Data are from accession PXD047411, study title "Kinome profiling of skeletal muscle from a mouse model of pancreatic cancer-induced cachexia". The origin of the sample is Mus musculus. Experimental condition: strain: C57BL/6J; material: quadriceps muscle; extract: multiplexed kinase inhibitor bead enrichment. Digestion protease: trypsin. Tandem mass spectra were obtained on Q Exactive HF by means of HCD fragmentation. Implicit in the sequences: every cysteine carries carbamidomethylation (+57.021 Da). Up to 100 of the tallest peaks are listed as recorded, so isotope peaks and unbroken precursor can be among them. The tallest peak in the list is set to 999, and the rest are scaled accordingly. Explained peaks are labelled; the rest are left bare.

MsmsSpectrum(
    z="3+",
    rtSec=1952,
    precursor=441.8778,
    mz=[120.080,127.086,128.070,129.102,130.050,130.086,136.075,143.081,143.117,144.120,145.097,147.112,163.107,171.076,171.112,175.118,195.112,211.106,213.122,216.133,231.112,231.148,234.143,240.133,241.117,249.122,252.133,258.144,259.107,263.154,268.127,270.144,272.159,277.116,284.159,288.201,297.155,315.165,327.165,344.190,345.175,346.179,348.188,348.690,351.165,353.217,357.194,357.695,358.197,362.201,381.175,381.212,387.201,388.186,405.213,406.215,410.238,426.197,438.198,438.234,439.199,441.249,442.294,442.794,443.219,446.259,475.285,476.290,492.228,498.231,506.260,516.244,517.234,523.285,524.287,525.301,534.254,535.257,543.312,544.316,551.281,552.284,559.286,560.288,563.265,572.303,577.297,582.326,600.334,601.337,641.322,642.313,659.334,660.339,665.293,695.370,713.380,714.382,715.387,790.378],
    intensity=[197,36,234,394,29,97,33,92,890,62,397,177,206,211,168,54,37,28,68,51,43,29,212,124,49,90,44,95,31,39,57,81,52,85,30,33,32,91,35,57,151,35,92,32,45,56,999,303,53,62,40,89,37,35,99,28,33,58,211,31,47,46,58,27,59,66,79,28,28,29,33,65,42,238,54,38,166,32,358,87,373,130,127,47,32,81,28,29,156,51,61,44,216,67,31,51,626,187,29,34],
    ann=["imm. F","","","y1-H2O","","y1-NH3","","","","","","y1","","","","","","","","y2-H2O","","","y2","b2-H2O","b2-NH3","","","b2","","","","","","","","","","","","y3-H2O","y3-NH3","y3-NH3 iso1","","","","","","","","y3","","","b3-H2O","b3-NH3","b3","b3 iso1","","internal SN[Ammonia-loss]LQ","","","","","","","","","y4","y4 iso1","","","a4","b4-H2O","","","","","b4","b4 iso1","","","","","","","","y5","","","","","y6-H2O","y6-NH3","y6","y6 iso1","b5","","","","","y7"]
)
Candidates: {"KEFEMSN[Ammonia-loss]LQSK": "75%"}
Precursor neutral mass: 1322.612 Da